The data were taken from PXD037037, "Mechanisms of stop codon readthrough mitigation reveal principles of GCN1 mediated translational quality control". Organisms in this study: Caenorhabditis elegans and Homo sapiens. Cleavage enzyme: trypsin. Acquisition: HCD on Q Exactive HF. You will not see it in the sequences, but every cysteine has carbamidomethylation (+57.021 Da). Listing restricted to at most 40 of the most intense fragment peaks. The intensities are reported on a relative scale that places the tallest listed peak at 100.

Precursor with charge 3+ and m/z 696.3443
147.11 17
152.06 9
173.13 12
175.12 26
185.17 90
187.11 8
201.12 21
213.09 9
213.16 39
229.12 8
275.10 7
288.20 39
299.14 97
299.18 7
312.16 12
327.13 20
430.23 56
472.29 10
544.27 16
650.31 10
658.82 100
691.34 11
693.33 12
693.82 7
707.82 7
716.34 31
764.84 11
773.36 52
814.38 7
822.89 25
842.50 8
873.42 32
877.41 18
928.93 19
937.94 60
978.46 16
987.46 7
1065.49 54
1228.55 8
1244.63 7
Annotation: y1 at 175.12 | y2 at 288.20 | y10++ at 658.82 | y11++ at 716.34 | y12++ at 773.36 | y13++ at 822.89 | y14++ at 873.42 | y15++ at 937.94 | y16++ at 987.46 | b2 at 213.16 | y10-NH3++ at 650.31 | y11-NH3++ at 707.82 | y12-NH3++ at 764.84 | y13-NH3++ at 814.38 | y15-H2O++ at 928.93 | a2 at 185.17 | internal TV-CO at 173.13 | internal TV at 201.12 | internal VE at 229.12
Potential peptides:
1) LVETVNN(+0.98)NFSERHEEIR [95%]
PTMs: deamidation on N7
Elemental formula: C88H139N27O32
Theoretical neutral mass: 2086.0079 Da
Precursor error: +1.5 ppm
Share of listed intensity explained: 59%
Bond coverage: 9 of 16
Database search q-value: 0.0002
Organism: Caenorhabditis elegans
Precursor neutral mass: 2086.011 Da